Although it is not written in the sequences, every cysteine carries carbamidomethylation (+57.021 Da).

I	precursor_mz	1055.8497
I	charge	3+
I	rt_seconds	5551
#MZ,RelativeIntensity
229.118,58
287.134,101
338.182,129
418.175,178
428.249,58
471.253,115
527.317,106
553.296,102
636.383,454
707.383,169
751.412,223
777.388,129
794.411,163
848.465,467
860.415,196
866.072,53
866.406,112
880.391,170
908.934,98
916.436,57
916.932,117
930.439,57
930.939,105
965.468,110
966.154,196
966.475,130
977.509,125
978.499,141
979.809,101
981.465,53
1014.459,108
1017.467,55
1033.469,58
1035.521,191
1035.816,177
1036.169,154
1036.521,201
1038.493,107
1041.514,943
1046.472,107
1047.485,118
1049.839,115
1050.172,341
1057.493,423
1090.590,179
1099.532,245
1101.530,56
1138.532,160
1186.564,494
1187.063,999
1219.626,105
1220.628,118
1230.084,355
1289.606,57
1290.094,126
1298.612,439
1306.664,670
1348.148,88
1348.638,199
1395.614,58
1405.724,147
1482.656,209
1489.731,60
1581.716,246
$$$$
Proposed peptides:
  (+43.01)-IDAKVHSPSGAVEECHVSELEPDKYAVR [98%]
Modifications: carbamylation on the N-terminus
Matched intensity: 62%
Backbone bonds with an ion: 15 of 27
Protein's organism: Homo sapiens
Observed mass: 3164.527 Da
Ion assignments: int. VE = 229.12, b4 = 471.25, b5-NH3 = 553.30, y5 = 636.38, b6 = 707.38, y6 = 751.41, b7-NH3 = 777.39, b7 = 794.41, y7 = 848.47, y15++ = 916.44, y15++ iso1 = 916.93, b17++ = 930.44, b17++ iso1 = 930.94, y8 = 977.51, b9 = 978.50, b10 = 1035.52, b10 iso1 = 1036.52, b19++ = 1038.49, precursor-H2O+++ = 1049.84, precursor-NH3+++ = 1050.17, y18-NH3++ = 1057.49, y9 = 1090.59, y21++ = 1186.56, y21++ iso1 = 1187.06, y10 = 1219.63, y10 iso1 = 1220.63, y22++ = 1230.08, y23-H2O++ = 1289.61, y23-NH3++ = 1290.09, y23++ = 1298.61, y11 = 1306.66, y24++ = 1348.15, y12 = 1405.72

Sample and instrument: The sample originates from Homo sapiens. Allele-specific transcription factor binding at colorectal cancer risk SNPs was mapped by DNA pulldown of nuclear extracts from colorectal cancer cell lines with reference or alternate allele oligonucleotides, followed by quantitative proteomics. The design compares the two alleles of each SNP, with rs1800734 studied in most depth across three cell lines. Recorded for this sample: strain: LoVo. The proteins had been digested by trypsin. Precursors were fragmented using HCD.